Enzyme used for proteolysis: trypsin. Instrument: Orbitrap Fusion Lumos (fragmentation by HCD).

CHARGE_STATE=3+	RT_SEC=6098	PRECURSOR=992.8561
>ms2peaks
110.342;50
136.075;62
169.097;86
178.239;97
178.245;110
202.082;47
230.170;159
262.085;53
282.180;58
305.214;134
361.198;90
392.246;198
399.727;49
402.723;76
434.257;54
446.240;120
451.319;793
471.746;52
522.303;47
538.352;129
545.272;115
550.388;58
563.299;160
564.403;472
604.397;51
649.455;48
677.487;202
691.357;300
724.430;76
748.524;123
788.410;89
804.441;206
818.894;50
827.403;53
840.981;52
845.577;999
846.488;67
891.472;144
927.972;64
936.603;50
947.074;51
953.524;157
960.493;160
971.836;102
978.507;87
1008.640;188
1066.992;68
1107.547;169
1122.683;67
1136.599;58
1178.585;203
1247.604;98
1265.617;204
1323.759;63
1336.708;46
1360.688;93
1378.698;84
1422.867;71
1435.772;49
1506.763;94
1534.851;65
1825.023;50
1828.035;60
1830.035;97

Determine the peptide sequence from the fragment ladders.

With a charge of 3+, the precursor at m/z 992.8561 amounts to 2975.546 Da as a neutral molecule.

y series, read from the C-terminus, starting from water plus a proton (19.018):
y1 451.319: +432.301 = K(+304.21)
y2 564.403: +113.084 = L/I
y3 677.487: +113.084 = L/I
y4 748.524: +71.037 = A
y5 845.577: +97.053 = P
y6 1008.640: +163.063 = Y
y7 1122.683: +114.043 = N
y9 1323.759: +201.076 = maybe N + S; order not shown
The last y ion falls 1652.79 short of MH+, which corresponds to a stretch that the mass alone does not identify

b ions: N-terminus first, starting mass one proton (1.007):
b1 392.246: +391.239 = S with the terminal +304.21
b(n) 691.357: +299.111 = a stretch that the mass alone does not identify
b(n) 804.441: +113.084 = L/I
b(n) 891.472: +87.031 = S
b(n) 978.507: +87.035 = S
b(n) 1107.547: +129.040 = E
b(n) 1178.585: +71.038 = A
b(n) 1265.617: +87.032 = S
b(n) 1378.698: +113.081 = L/I
b(n) 1506.763: +128.065 = Q

From b 1506.763, y 1323.759 and the neutral mass: 147.04 = M(+15.99)

Together the steps give [+304.2071]-S[gap 299.111]LSSEASLQM[+15.9949][gap 201.076]NYPALLK[+304.2071], with each open stretch written as its mass. I and L are not distinguished.

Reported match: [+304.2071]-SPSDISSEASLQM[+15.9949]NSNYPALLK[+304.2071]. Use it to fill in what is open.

The gap of 299.111 is PSD, calculated 299.112.
The gap of 201.076 is NS, calculated 201.075.
The whole peptide comes to 2975.541 Da, against 2975.546 measured.

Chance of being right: 0.99
Marked peaks:
451.32 → y1 +K[+304.2071]
564.40 → y2 +L
677.49 → y3 +L
748.52 → y4 +A
845.58 → y5 +P
1008.64 → y6 +Y
1122.68 → y7 +N
1323.76 → y9 +NS
392.25 → b1 +[+304.2071]-S
691.36 → b4 +PSD
804.44 → b5 +I
891.47 → b6 +S
978.51 → b7 +S
1107.55 → b8 +E
1178.59 → b9 +A
1265.62 → b10 +S
1378.70 → b11 +L
1506.76 → b12 +Q
1534.85 → y11-CH4SO
960.49 → b7-H2O
1247.60 → b10-H2O
1360.69 → b11-H2O
169.10 → internal PA
202.08 → internal NS
262.09 → internal M[+15.9949]N
282.18 → internal PAL
136.08 → Imm-Y
305.21 → tag ion